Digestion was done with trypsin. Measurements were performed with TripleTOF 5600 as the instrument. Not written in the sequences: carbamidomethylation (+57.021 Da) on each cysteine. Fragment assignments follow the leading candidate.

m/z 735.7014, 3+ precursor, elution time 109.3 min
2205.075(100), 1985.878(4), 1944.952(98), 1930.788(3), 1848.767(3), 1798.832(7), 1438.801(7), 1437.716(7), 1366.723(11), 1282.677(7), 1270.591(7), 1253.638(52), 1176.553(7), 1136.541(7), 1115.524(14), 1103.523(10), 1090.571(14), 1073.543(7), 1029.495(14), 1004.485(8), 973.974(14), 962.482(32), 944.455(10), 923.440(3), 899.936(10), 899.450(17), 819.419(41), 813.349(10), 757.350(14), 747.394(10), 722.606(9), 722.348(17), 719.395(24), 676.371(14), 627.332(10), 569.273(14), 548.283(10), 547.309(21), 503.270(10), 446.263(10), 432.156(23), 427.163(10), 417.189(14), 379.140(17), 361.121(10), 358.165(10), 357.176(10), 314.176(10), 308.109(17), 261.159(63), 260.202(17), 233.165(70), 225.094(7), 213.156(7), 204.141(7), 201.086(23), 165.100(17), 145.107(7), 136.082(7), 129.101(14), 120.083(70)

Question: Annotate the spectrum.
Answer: y4 446.263 | y5 +T 547.309 | y7 +AE 747.394 | y9 +SQ 962.482 | y10 +K 1090.571 | y11 +Y 1253.638 | y11²⁺ 627.332 | y12 +I 1366.723 | y13²⁺ +A 719.395 | y15²⁺ +AE 819.419 | y16²⁺ +C 899.450 | y17 +F 1944.952 | y18²⁺ +L 1029.495 | b2 +FL 261.159 | b9 1115.524 | y1-H2O 129.101 | y9-H2O 944.455 | y10-NH3 1073.543 | b16-H2O 1798.832 | b16-H2O²⁺ 899.936 | a2 233.165 | int. AE 201.086 | int. FC 308.109 | int. CAE 361.121 | int. CAEA 432.156 | Imm-F 120.083

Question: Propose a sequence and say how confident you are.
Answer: FLFCAEAIYKSQAETGEIK, confident

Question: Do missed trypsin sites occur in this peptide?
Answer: n = 1; after K10.

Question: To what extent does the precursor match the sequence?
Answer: Compared with the calculated m/z (735.7014), the error amounts to 0.0 ppm.

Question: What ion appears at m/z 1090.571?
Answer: Ion y10 is the peak at m/z 1090.571: the last 10 residues (KSQAETGEIK), charge 1+.

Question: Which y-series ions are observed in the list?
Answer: y4, y5, y7, y9, y10, y11, y12, y13, y15, y16, y17 and y18.